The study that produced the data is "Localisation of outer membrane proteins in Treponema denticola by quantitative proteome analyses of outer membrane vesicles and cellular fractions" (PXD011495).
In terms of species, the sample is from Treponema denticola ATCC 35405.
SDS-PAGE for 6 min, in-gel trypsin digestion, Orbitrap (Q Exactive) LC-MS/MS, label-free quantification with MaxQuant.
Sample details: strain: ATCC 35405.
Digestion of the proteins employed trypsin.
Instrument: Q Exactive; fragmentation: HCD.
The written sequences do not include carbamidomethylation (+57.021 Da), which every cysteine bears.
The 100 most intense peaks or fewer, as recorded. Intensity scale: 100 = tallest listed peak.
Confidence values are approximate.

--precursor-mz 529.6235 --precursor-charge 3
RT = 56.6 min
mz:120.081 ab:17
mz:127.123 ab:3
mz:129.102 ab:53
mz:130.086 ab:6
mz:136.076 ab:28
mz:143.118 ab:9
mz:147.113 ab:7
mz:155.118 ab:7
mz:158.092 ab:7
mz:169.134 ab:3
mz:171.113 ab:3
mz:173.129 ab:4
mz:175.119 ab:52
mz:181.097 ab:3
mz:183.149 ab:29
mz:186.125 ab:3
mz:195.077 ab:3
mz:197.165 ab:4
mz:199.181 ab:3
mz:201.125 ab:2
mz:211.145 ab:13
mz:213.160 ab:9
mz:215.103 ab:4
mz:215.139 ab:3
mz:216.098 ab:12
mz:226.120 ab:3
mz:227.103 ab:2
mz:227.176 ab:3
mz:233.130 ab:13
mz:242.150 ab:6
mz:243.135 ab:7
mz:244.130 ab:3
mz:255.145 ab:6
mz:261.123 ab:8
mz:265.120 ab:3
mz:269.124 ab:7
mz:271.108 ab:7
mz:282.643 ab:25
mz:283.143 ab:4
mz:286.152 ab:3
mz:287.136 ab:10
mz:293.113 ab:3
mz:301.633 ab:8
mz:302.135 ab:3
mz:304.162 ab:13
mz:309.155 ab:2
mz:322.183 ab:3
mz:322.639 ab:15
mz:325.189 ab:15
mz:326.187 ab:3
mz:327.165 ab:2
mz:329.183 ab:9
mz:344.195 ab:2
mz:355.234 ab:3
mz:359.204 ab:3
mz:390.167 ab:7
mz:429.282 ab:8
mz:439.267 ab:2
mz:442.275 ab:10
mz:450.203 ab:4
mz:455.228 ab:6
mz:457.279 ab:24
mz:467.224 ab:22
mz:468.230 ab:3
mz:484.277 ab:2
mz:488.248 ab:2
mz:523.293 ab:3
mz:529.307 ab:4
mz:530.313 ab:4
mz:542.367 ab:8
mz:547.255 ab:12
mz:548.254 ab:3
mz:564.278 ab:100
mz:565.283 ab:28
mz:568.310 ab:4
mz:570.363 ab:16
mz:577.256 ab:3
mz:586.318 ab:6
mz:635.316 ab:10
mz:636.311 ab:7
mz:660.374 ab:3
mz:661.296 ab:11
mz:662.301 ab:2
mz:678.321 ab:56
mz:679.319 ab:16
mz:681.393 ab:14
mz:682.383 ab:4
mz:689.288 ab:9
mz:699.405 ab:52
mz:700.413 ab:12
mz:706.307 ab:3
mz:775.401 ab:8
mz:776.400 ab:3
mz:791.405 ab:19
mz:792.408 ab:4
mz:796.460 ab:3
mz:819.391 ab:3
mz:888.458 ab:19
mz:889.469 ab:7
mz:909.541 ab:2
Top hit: KSQLLEPLNPYER 99%
Modified residues: none
Formula: C71H115N19O22
Bonds covered: 10 of 12
Measured neutral mass: 1585.849 Da
Marked peaks: 175.119 -> y1, 304.162 -> y2, 467.224 -> y3, 564.278 -> y4, 282.643 -> y4^2, 678.321 -> y5, 791.405 -> y6, 888.458 -> y7, 344.195 -> b3, 457.279 -> b4, 570.363 -> b5, 699.405 -> b6, 796.460 -> b7, 909.541 -> b8, 158.092 -> y1-17, 286.152 -> y2-18, 287.136 -> y2-17, 450.203 -> y3-17, 547.255 -> y4-17, 661.296 -> y5-17, 327.165 -> b3-17, 439.267 -> b4-18, 681.393 -> b6-18, 682.383 -> b6-17, 429.282 -> a4, 542.367 -> a5, 183.149 -> internal PL-28, 199.181 -> internal LL-28, 211.145 -> internal PL, 215.139 -> internal LE-28, 216.098 -> internal SQ, 227.103 -> internal EP, 227.176 -> internal LL, 233.130 -> internal PY-28, 242.150 -> internal QL, 243.135 -> internal LE, 261.123 -> internal PY, 265.120 -> internal YE-28, 293.113 -> internal YE, 325.189 -> internal PLN, 329.183 -> internal SQL, 355.234 -> internal QLL, 390.167 -> internal PYE, 484.277 -> internal QLLE, 488.248 -> internal LNPY, 136.076 -> imm. Y, 283.143 -> y4^2 iso1, 468.230 -> y3 iso1, 548.254 -> y4-17 iso1, 565.283 -> y4 iso1, 662.301 -> y5-17 iso1, 679.319 -> y5 iso1, 700.413 -> b6 iso1, 792.408 -> y6 iso1, 889.469 -> y7 iso1